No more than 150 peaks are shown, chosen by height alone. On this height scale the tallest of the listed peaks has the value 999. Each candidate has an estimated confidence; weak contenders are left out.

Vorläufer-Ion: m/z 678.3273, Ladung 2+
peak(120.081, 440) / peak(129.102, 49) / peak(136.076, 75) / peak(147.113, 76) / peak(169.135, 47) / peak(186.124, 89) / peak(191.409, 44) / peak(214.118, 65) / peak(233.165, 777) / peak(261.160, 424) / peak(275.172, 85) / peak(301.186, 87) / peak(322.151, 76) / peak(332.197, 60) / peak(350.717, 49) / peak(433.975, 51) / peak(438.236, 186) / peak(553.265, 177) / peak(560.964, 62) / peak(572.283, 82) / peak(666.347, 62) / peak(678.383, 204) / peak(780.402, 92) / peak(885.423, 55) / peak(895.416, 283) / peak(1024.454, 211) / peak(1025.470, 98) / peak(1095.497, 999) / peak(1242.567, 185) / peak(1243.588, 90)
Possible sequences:
1. LFAEDNIDYQK 99%
Calculated mass: 1354.6405 Da; Precursor mass error: -0.3 ppm; Bond coverage: 9 of 10; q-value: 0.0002; Residues the ladder does not order: D5-N6
Marked peaks: 120.081 (imm F), 129.102 (y1-18), 136.076 (imm Y), 147.113 (y1), 233.165 (a2), 261.160 (b2), 275.172 (y2), 332.197 (b3), 438.236 (y3), 553.265 (y4), 666.347 (y5), 895.416 (y7), 1024.454 (y8), 1095.497 (y9), 1242.567 (y10)

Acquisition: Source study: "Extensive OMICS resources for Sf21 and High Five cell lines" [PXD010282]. The study's record names Spodoptera frugiperda and Trichoplusia ni. Conditions of this sample: strain: High Five; material: cells; extract: tryptic peptides, high pH reversed-phase prefractionated; method: MaxQuant Andromeda peak list, HCD FTMS. Peptides were generated by digestion with trypsin. These are deconvoluted peaks, so an ion of higher charge, the precursor included, can appear at its 1+ m/z.